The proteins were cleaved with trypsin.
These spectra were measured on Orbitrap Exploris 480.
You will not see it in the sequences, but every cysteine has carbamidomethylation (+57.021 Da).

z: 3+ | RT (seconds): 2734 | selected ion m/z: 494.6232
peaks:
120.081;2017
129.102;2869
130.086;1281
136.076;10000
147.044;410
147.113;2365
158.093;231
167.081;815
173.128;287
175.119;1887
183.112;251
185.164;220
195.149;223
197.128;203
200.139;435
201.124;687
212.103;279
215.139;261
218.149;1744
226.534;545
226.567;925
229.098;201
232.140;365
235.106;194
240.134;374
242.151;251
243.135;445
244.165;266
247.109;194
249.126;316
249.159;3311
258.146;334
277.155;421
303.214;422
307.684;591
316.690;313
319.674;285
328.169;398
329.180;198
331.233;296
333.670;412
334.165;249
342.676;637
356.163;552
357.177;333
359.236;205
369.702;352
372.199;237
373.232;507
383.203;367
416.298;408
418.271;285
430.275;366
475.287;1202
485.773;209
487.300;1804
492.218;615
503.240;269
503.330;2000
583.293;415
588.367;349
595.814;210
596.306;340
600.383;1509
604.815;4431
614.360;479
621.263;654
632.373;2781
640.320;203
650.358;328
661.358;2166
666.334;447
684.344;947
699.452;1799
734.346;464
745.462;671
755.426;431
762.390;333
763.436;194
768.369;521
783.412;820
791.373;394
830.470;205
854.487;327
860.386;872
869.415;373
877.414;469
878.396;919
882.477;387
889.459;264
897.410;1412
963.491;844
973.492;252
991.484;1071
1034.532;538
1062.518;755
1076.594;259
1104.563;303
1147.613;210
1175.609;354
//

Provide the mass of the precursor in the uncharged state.
The neutral mass is 1480.848 Da, from (m/z − 1.00728) × 3.

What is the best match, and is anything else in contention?
GRGTPNTVVLGAIAR
Probability: 0.99
Alternatives: none in contention

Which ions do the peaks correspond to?
- 158.093: y1-NH3
- 175.119: y1
- 333.670: b7-H2O 2+
- 334.165: b7-NH3 2+
- 342.676: b7 2+
- 359.236: y3
- 372.199: b4
- 383.203: b8-H2O 2+
- 430.275: y4
- 487.300: y5
- 583.293: b6
- 600.383: y6
- 666.334: b7-H2O
- 684.344: b7
- 699.452: y7
- 783.412: b8
- 854.487: a9
- 882.477: b9

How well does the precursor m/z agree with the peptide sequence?
Since the calculated m/z is 494.6231, the error works out to +0.2 ppm.

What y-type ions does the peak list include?
y1, y3, y4, y5, y6 and y7.

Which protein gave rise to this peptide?
2-oxoacid:acceptor oxidoreductase, gamma subunit, pyruvate/2-ketoisovalerate family (Ferpe_1203, H9UCP8), residues 132 to 146.